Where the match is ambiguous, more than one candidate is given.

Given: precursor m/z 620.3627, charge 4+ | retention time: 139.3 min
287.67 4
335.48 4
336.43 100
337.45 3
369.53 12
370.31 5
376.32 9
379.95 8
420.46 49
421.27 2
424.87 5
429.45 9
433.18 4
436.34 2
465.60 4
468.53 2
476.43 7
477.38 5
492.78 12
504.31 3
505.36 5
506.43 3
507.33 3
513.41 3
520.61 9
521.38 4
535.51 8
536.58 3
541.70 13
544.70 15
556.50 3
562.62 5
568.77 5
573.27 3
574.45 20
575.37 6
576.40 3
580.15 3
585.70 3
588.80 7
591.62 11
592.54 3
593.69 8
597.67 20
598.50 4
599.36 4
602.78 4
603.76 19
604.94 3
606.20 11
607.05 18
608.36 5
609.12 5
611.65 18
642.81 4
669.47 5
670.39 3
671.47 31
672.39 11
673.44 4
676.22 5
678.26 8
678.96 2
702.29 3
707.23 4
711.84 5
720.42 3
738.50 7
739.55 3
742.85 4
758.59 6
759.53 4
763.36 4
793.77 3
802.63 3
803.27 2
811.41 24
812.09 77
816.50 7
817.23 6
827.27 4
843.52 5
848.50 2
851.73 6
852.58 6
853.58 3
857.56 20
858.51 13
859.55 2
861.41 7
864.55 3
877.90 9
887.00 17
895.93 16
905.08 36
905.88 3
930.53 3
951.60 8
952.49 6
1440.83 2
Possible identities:
1) [+229.1629]-TAPVASTPSSTPIPALSPPTK[+229.1629] (confidence 0.99)
Modified residues: a TMT 6/10/11-plex tag on the N-terminus and a TMT 6/10/11-plex tag on K21 | Formula: C106[13C]8H190N24[15N]2O34 | Error: +2.8 ppm | Species: Homo sapiens | Neutral mass: 2477.422 Da
Annotation: 336.43 y4++; 376.32 y1; 379.95 y5++; 429.45 b7++; 520.61 y8++; 574.45 y3; 575.37 y3 iso1; 669.47 b5; 670.39 b5 iso1; 671.47 y4; 672.39 y4 iso1; 738.50 b6-H2O; 739.55 b6-H2O iso1; 758.59 y5; 759.53 y5 iso1; 811.41 y14++; 857.56 b7; 858.51 b7 iso1

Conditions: Origin (species): Homo sapiens. Conditions of this sample: run type: fraction series; strain: Jurkat; material: cells; health: T-cell acute lymphoblastic leukemia cell line; time: 4 hours; tmt channels: vehicle (DMSO) x3, ALV1 1 µM, ALV2 1 µM; fraction: 22. The protease used was trypsin. Which instrument and fragmentation? Orbitrap Fusion Lumos and CID. Fragment m/z values are accurate only to about 0.5.